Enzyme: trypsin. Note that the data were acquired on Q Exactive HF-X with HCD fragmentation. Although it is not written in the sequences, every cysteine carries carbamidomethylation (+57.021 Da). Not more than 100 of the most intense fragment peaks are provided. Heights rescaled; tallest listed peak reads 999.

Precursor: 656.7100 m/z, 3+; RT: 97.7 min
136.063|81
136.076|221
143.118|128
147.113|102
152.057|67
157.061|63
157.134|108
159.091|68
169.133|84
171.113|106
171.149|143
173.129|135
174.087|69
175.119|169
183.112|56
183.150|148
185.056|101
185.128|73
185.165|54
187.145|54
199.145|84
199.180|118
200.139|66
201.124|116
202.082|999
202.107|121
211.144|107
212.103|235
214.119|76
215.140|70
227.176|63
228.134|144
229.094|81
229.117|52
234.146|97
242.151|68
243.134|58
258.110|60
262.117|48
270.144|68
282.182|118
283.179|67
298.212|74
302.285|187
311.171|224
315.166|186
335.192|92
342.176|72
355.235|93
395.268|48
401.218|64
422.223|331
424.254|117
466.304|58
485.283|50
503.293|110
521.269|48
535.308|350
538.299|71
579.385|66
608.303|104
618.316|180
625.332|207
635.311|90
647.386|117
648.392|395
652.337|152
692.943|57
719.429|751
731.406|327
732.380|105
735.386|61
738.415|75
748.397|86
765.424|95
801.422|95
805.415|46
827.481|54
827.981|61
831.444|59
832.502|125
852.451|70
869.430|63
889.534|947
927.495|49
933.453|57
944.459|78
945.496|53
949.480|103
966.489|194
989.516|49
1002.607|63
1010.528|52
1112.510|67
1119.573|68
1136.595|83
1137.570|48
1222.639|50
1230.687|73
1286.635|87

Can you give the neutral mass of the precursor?
Taking the proton mass 1.00728 off the m/z and then multiplying by 3 gives 1967.108 Da.

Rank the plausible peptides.
SNLPNVLNNLGIAILSTSK (99%)

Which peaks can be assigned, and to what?
202.082 is b2+, 889.534 is y9+, 719.429 is y7+, 648.392 is y6+, 535.308 is y5+, 422.223 is y4+, 212.103 is int PN, 311.171 is int PNV, 625.332 is b6+, 966.489 is b9+, 315.166 is b3+, 652.337 is int PNVLNN, 183.150 is int LP-CO, 228.134 is int NL, 173.129 is int LS-CO, 143.118 is int LG-CO, 832.502 is y8+, 199.180 is int IL-CO, 424.254 is int LPNV, 201.124 is int LS, 157.134 is int IA-CO, 211.144 is int LP, 171.113 is int LG, 608.303 is b6-NH3+, 949.480 is b9-NH3+, 147.113 is y1+, 185.056 is b2-NH3+, 234.146 is y2+, 355.235 is int LGIA, 335.192 is y3+, 1136.595 is b11+, 229.094 is int NN, 214.119 is int NV, 738.415 is b7+, 298.212 is int IAI, 185.128 is int IA, 1230.687 is y12+, 342.176 is int LNN, 538.299 is int PNVLN, 852.451 is b8+, 174.087 is a2+, 159.091 is y3-H2O++, 242.151 is int GIA, 1119.573 is b11-NH3+, 200.139 is int NL-CO, 1002.607 is y10+, 227.176 is int IL, 827.981 is y16++ M+1, 183.112 is int LS-H2O, 827.481 is y16++

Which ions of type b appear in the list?
b2, b3, b6, b7, b8, b9 and b11.

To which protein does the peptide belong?
30S ribosomal protein S8 (rps8, D1J739), residues 92 to 110.

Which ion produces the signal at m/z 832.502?
m/z 832.502 is due to y8+, that is, the last 8 residues (IAILSTSK), charge 1+.